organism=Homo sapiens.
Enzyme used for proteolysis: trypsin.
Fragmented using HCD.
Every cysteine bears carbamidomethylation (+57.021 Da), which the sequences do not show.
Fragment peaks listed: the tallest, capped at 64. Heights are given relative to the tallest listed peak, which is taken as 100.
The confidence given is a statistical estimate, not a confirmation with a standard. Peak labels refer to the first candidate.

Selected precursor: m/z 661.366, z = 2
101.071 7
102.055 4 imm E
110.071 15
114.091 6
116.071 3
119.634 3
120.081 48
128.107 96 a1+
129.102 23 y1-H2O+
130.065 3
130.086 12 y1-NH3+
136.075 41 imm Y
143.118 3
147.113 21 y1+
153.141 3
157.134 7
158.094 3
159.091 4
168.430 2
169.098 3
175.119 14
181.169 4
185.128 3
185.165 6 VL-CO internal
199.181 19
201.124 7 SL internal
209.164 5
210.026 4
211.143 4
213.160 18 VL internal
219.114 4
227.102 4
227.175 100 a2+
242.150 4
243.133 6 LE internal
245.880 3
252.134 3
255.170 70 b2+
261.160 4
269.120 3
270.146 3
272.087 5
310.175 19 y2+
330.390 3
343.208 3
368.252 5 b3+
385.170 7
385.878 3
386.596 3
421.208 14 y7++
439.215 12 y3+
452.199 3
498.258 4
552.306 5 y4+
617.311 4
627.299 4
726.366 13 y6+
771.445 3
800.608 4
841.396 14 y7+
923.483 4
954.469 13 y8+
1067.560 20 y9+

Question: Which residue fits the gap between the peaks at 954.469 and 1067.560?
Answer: Gap of 113.091 observed, consistent with residue mass 113.084 for leucine or isoleucine (L/I).

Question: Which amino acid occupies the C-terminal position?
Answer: It is lysine (K).

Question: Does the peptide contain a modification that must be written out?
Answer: Yes, record acetylation on the N-terminus.

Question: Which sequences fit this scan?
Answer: (ac)-IVLLDSSLEYK
Match confidence: firm
Runners-up: none

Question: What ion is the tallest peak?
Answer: At m/z 227.175: a2+, corresponding to the first 2 residues (IV), charge 1+, minus CO.